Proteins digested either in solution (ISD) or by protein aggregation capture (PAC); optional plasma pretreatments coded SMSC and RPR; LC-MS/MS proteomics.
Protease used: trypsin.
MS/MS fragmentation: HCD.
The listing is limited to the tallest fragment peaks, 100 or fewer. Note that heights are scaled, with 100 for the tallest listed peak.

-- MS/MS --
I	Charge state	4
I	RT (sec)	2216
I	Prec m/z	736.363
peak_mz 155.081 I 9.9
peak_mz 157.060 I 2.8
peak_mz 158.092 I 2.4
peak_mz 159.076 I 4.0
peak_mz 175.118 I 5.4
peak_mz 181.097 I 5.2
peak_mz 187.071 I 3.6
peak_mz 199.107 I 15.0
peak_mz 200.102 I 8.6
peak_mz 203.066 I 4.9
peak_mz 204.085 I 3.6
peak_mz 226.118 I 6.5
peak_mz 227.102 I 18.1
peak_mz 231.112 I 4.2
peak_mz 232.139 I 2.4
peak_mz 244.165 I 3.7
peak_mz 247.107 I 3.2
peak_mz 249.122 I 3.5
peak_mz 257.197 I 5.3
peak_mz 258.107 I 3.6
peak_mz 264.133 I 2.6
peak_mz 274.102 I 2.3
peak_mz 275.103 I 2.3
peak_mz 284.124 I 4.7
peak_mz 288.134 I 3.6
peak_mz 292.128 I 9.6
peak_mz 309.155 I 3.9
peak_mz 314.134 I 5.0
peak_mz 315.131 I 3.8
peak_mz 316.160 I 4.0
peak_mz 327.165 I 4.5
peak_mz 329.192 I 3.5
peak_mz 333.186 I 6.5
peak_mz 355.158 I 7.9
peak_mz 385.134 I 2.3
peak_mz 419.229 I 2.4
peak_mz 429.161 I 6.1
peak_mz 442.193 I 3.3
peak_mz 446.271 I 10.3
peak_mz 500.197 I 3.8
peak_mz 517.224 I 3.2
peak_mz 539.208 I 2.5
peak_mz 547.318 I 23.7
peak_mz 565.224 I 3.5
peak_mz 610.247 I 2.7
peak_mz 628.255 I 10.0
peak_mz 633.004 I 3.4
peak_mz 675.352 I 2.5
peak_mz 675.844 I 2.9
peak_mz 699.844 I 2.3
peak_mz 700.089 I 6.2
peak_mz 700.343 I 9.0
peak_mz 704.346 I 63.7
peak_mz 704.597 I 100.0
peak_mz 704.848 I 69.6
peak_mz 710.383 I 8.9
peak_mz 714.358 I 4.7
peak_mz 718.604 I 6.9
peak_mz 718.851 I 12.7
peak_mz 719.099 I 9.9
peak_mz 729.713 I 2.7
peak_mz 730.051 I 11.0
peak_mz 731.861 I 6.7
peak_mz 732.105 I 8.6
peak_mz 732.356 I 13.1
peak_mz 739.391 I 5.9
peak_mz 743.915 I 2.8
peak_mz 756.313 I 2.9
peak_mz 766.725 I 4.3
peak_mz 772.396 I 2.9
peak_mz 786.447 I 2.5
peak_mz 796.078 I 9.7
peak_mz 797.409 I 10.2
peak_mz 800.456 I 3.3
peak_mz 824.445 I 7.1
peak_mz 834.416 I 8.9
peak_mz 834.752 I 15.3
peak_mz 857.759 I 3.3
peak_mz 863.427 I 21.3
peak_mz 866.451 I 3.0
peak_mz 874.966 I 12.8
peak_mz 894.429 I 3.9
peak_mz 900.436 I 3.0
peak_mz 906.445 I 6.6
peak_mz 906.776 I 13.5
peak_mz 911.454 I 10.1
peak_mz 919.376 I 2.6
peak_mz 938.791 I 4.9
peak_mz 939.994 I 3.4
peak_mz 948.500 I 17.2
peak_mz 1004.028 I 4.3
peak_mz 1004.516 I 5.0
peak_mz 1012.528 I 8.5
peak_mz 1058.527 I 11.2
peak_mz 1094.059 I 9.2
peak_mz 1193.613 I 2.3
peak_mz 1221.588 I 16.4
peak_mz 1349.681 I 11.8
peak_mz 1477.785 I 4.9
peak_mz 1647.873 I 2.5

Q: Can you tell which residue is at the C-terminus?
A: R, that is, arginine.

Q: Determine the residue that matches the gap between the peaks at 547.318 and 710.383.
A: Taking the difference yields 163.065, in agreement with tyrosine (Y), residue mass 163.063.

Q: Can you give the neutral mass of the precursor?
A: Take the m/z, subtract 1.00728, multiply what remains by 4, and you get 2941.423 Da.

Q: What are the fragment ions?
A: 175.12: y1 +R; 232.14: y2 +G; 333.19: y3 +T; 446.27: y4 +L; 547.32: y5 +T; 710.38: y6 +Y; 797.41: y7 +S; 911.45: y8 +N; 1058.53: y9 +F; 1221.59: y10 +Y; 1349.68: y11 +K; 675.35: y11++; 1477.79: y12 +K; 739.39: y12++; 1647.87: y14 +GI; 824.45: y14++; 874.97: y15++ +T; 948.50: y16++ +F; 1012.53: y17++ +Q; 1094.06: y18++ +Y; 729.71: y18+++; 772.40: y19+++ +Q; 1193.61: y20++ +A; 796.08: y20+++; 834.42: y21+++ +D; 863.43: y22+++ +S; 906.45: y23+++ +E; 938.79: y24+++ +P; 704.35: y24++++; 718.60: y25++++ +G; 226.12: b3 +AGP; 355.16: b4 +E; 442.19: b5 +S; 628.26: b7 +DA; 756.31: b8 +Q; 919.38: b9 +Y; 158.09: y1-NH3; 316.16: y3-NH3; 894.43: y8-NH3; 866.45: y15-NH3++; 939.99: y16-NH3++; 539.21: b6-H2O; 610.25: b7-H2O; 327.17: a4; 731.86: p-H2O++++; 732.11: p-NH3++++; 274.10: internal SDA; 284.12: internal GPE; 314.13: internal PES; 315.13: internal DAQ; 419.23: internal FTGI; 429.16: internal PESD; 500.20: internal PESDA; 704.60: y24++++ isotope; 704.85: y24++++ 2nd isotope; 718.85: y25++++ isotope; 719.10: y25++++ 2nd isotope; 732.36: p-NH3++++ isotope; 834.75: y21+++ isotope; 906.78: y23+++ isotope

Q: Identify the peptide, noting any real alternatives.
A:
* AGPESDAQYQFTGIKKYFNSYTLTGR (firm, 99%)